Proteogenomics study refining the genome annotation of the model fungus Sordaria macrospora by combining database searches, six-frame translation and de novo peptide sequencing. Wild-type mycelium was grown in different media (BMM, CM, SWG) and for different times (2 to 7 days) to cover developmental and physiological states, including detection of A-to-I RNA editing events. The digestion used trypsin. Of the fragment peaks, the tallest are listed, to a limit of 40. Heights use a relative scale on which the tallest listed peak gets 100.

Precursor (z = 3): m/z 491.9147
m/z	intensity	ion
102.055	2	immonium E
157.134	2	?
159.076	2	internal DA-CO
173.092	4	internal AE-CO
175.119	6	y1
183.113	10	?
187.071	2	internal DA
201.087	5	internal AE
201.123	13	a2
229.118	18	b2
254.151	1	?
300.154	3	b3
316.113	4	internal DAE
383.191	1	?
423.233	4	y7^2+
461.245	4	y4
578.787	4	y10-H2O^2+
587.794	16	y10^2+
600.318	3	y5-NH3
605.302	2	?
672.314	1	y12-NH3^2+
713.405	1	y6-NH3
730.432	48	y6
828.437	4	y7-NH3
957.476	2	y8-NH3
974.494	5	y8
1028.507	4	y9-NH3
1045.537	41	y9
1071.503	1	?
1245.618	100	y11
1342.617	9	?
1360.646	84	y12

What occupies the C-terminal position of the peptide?
Arginine (R)

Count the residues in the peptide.
A total of 13 residues.

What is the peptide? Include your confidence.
{"LDAEAEDLRSQAR": "99%"}

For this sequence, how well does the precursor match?
m/z calculated: 491.9146. Resulting error: +0.2 ppm.

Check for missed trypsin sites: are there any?
Missed after R9; count 1.

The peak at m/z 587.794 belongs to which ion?
At m/z 587.794 the ion is y10^2+, which denotes the last 10 residues (EAEDLRSQAR), charge 2+.

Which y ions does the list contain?
y1, y4, y6, y7, y8, y9, y10, y11 and y12.